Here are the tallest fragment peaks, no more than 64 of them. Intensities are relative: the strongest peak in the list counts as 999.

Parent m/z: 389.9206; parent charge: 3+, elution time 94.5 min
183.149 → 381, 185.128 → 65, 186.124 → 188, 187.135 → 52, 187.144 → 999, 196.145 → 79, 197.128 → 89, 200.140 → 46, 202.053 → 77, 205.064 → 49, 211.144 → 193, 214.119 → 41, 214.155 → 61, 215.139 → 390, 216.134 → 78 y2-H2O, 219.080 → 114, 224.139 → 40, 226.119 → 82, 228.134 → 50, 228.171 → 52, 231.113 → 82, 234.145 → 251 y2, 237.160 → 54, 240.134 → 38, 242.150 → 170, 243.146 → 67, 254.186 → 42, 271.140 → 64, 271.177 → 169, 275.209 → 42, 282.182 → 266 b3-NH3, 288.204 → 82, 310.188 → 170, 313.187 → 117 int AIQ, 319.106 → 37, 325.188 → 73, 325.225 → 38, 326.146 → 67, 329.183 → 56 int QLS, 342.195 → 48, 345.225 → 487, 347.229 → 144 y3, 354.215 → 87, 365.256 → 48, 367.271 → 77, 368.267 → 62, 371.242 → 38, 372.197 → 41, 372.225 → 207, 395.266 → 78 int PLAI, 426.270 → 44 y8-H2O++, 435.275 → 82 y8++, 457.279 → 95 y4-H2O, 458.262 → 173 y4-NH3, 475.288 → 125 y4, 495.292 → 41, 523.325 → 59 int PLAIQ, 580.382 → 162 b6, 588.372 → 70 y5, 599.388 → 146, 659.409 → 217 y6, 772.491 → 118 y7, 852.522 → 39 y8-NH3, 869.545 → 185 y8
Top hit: IGKPLAIQLSK
Estimated confidence: 0.99
Mass error: +1.1 ppm; Explained intensity: 30%; Backbone bonds with an ion: 7 of 10; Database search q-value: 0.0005; Protein match: NmrA-like domain-containing protein (CT1084, Q8KDG6); Protein positions: 12-22; Termini: one end was not made by the enzyme; Order not fixed by the main ion series: I1-K3, S10-K11

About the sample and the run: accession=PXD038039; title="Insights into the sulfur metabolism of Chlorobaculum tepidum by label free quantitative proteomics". Source species: Chlorobaculum tepidum TLS. Sample conditions: material: whole cell lysate; time: 40 hours post incubation. Digestion protease: trypsin. Fragmentation used: HCD.